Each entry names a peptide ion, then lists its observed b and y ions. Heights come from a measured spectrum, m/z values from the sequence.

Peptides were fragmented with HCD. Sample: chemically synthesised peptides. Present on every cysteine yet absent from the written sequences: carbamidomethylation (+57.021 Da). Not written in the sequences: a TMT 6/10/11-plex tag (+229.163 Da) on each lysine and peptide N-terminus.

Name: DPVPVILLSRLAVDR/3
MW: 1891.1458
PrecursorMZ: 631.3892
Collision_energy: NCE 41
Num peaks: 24
175.119 100 y1
290.146 4 y2
345.197 77 b1
365.222 1 y6^2
389.214 3 y3
408.738 2 y7^2
442.250 14 b2
460.251 6 y4
465.280 2 y8^2
521.822 2 y9^2
541.318 54 b3
573.336 9 y5
578.364 2 y10^2
638.371 2 b4
660.416 3 b10^2
676.425 21 y12^2
725.959 2 y13^2
737.440 25 b5
752.477 3 b12^2
774.485 44 y14^2
802.011 1 b13^2
850.524 10 b6
859.524 12 b14^2
963.608 3 b7

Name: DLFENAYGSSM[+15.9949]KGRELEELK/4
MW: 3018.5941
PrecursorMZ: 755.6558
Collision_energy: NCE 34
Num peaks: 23
345.197 100 b1
376.276 94 y1
458.281 62 b2
489.360 45 y2
520.656 11 y9^3
573.340 6 y7^2
601.851 17 y8^2
605.350 63 b3
618.402 27 y3
646.696 7 y13^3
677.684 4 b14^3
734.392 85 b4
747.445 20 y4
848.435 63 b5
854.781 4 y18^3
860.529 15 y5
882.116 4 b19^3
892.475 9 y19^3
919.472 54 b6
969.540 9 y13^2
989.572 10 y6
1082.536 9 b7
1322.670 11 b19^2

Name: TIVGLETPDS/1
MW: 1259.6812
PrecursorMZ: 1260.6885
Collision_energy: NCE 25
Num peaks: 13
318.130 3 y3
331.218 5 b1
419.177 2 y4
444.302 16 b2
543.370 33 b3
600.392 14 b4
713.476 28 b5
718.325 1 y7
817.394 3 y8
842.518 58 b6
930.478 2 y9
943.566 100 b7
1155.646 24 b9

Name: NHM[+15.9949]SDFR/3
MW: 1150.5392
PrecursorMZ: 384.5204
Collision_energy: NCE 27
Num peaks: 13
175.119 21 y1
241.140 49 b2^2
314.657 16 b3^2
322.187 100 y2
336.145 3 y5^2
344.213 35 b1
358.173 10 b4^2
404.674 2 y6^2
415.687 14 b5^2
437.214 14 y3
481.272 46 b2
524.246 42 y4
671.282 9 y5

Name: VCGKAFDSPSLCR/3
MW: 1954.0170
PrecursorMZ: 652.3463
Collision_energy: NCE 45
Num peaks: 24
175.119 49 y1
329.239 21 b1
335.150 8 y2
448.234 5 y3
452.278 14 b4^2
487.797 15 b5^2
489.269 9 b2
535.266 4 y4
546.291 6 b3
561.331 7 b6^2
618.844 55 b7^2
632.318 19 y5
662.360 15 b8^2
710.887 3 b9^2
719.350 100 y6
754.403 5 b10^2
813.900 4 y12^2
834.377 6 y7
903.549 2 b4
974.586 2 b5
981.446 7 y8
1052.483 9 y9
1236.681 2 b7
1626.793 1 y12

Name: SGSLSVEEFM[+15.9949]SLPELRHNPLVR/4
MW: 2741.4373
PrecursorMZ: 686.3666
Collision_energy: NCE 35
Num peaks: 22
175.119 32 y1
317.202 5 b1
410.907 3 y10^3
461.256 24 b3
484.324 8 y4
502.809 32 y8^2
567.331 5 y9^2
574.340 34 b4
598.367 5 y5
615.857 100 y10^2
661.372 89 b5
672.399 32 y11^2
715.915 95 y12^2
735.426 13 y6
760.440 45 b6
789.433 39 y13^2
862.967 24 y14^2
889.483 42 b7
927.488 18 y15^2
992.009 16 y16^2
1018.525 45 b8
1165.594 5 b9

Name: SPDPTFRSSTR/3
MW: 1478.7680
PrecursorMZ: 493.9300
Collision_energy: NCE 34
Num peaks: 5
175.119 2 y1
317.202 3 b1
450.231 1 y4
476.254 100 y8^2
529.282 41 b3

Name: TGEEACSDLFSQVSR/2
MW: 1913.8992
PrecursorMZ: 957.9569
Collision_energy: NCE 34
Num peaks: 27
175.119 43 y1
262.151 16 y2
331.218 44 b1
361.219 11 y3
388.239 14 b2
476.248 2 y8^2
489.278 26 y4
517.282 47 b3
576.310 18 y5
646.325 47 b4
717.362 27 b5
723.378 11 y6
836.462 100 y7
877.392 15 b6
951.489 8 y8
964.424 7 b7
1038.521 9 y9
1079.451 66 b8
1192.535 18 b9
1198.552 10 y10
1269.589 17 y11
1339.604 8 b10
1398.632 9 y12
1426.636 3 b11
1527.674 2 y13
1584.696 4 y14
1740.795 1 b14

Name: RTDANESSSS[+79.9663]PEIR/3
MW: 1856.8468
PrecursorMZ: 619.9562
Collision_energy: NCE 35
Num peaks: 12
175.119 75 y1
288.203 79 y2
301.677 88 b3^2
337.195 8 b4^2
394.217 18 b5^2
458.738 33 b6^2
502.254 28 b7^2
514.298 100 y4
545.770 18 b8^2
589.286 18 b9^2
602.346 14 b3
785.833 13 b12^2